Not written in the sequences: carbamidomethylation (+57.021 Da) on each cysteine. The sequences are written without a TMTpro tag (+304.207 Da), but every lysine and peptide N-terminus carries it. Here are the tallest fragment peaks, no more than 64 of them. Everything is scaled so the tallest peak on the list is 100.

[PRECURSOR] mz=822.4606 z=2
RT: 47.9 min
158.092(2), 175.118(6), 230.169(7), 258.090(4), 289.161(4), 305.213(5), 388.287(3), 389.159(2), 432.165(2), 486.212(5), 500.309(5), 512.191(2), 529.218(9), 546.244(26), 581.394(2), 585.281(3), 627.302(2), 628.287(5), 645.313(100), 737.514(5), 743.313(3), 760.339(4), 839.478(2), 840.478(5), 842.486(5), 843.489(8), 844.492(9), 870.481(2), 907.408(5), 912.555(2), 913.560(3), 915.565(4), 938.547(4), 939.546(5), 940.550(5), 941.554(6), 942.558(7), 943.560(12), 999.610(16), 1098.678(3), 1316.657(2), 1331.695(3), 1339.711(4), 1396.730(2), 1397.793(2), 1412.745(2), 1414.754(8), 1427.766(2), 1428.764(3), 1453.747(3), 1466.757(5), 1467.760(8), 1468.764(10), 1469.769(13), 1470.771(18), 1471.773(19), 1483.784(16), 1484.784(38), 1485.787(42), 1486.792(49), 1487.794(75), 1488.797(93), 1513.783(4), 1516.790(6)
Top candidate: KFDVPCGGR - high, 99%
PTMs: only the fixed ones
Calculated monoisotopic mass: 1642.9110 Da
Error: -2.7 ppm
Share of listed intensity explained: 27%
Cleavages seen: 6 of 8
Protein: Collagen alpha-2(IV) chain (COL4A2, P08572)
Precursor neutral mass: 1642.907 Da
Marked peaks:
m/z 158.092: y1-NH3
m/z 175.118: y1
m/z 289.161: y3
m/z 305.213: intact tag
m/z 432.165: y4-NH3
m/z 529.218: y5-NH3
m/z 546.244: y5
m/z 628.287: y6-NH3
m/z 645.313: y6
m/z 737.514: b1
m/z 743.313: y7-NH3
m/z 760.339: y7
m/z 907.408: y8
m/z 999.610: b3
m/z 1098.678: b4

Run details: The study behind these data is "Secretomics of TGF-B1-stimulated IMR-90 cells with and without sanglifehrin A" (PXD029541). Organism(s): Homo sapiens. Digest: trypsin.